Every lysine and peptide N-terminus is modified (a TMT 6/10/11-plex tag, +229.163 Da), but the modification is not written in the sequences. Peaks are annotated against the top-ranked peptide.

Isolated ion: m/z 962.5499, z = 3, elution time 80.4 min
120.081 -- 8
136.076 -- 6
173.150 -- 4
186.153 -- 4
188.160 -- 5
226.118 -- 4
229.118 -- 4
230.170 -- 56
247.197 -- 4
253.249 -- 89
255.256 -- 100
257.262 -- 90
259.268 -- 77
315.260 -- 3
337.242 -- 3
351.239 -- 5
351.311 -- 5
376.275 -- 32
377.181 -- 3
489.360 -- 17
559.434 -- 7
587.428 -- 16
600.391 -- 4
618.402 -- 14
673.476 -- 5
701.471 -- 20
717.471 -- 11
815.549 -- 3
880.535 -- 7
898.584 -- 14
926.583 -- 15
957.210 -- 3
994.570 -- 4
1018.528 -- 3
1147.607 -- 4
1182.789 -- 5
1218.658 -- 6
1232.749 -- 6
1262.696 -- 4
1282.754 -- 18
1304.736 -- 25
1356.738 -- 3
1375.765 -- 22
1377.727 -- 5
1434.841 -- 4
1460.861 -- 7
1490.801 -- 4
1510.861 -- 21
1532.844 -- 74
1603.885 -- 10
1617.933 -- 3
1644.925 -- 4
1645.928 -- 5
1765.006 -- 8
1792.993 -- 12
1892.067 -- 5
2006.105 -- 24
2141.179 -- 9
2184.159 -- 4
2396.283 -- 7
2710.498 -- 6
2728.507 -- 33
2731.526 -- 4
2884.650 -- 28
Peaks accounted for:
1532.84  b9
230.17  tag ion
376.28  y1
2006.11  b13
701.47  b2
1282.75  b7
489.36  y2
587.43  b1
926.58  b4
898.58  a4
618.40  y3
1792.99  b11
717.47  y4
1603.89  y11
120.08  F immonium
1765.01  a11
559.43  a1
880.54  y5
136.08  Y immonium
1645.93  b10
673.48  a2
1892.07  b12
351.24  b2 2+
994.57  y6
600.39  y3-H2O
1490.80  y10
1617.93  a10
377.18  VNY internal
Candidate: KNPQLQDLDIFVNYVEIK plus a sodium ion in place of a proton (+21.982 Da), site not determined
Estimated confidence: probable
Observed mass: 2884.628 Da

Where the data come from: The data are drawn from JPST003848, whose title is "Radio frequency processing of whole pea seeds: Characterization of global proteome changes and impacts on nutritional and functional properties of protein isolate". The origin of the sample is Lathyrus oleraceus subsp. oleraceus. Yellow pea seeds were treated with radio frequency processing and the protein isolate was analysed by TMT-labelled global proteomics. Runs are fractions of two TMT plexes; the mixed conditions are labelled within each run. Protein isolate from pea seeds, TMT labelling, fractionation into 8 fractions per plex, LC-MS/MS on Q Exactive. Sample details: material: seed protein isolate. Digestion of the proteins employed trypsin. The instrument was Q Exactive.